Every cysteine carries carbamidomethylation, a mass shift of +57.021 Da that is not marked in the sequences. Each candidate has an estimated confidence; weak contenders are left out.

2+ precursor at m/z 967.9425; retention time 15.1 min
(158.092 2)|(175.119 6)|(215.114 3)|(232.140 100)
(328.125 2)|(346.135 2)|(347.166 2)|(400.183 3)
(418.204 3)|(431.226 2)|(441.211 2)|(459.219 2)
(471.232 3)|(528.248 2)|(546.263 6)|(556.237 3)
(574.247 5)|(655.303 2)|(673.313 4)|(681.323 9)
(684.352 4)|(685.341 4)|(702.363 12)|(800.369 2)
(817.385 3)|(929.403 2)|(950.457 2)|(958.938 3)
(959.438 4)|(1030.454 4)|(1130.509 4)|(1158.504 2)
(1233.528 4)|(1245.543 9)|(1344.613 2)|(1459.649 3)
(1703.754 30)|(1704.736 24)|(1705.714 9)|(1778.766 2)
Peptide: SSGGGLDVSQTEDRQADGR
Assignment confidence: very high
Next best: n/a
Elemental formula: C74H123N27O34
Matched intensity: 85%
Backbone bonds with an ion: 11 of 18
Protein: Ig-like domain-containing protein (A0A8V0XEJ5)
Position in protein: 160-178
Protein's organism: Gallus gallus
Peak annotations:
(158.092 2) "y1-NH3"|(175.119 6) "y1"|(215.114 3) "y2-NH3"|(232.140 100) "y2"
(328.125 2) "b5-H2O"|(346.135 2) "b5"|(347.166 2) "y3"|(400.183 3) "none"
(418.204 3) "y4"|(431.226 2) "a6"|(441.211 2) "b6-H2O"|(459.219 2) "b6"
(471.232 3) "int. DRQA"|(528.248 2) "y5-H2O"|(546.263 6) "y5"|(556.237 3) "b7-H2O"
(574.247 5) "b7"|(655.303 2) "b8-H2O"|(673.313 4) "b8"|(681.323 9) "y12++"
(684.352 4) "y6-H2O"|(685.341 4) "y6-NH3"|(702.363 12) "y6"|(800.369 2) "y7-NH3"
(817.385 3) "y7"|(929.403 2) "y8-NH3"|(950.457 2) "none"|(958.938 3) "parent-H2O++"
(959.438 4) "parent-NH3++"|(1030.454 4) "y9-NH3"|(1130.509 4) "none"|(1158.504 2) "y10-NH3"
(1233.528 4) "b13"|(1245.543 9) "y11-NH3"|(1344.613 2) "y12-NH3"|(1459.649 3) "y13-NH3"
(1703.754 30) "b17"|(1704.736 24) "none"|(1705.714 9) "none"|(1778.766 2) "none"

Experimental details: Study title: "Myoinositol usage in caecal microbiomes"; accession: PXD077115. The sample was prepared from Gallus gallus. Sample details: material: enrichment culture cell pellet from caecal digesta; treatment: 13C-labelled myo-inositol, 1 mM; dose: 1 mM; time: 8 hour incubation; medium: anaerobic minimal medium, 39 °C. The protein sample was treated with trypsin for digestion. Instrument: Q Exactive HF (fragmentation by HCD).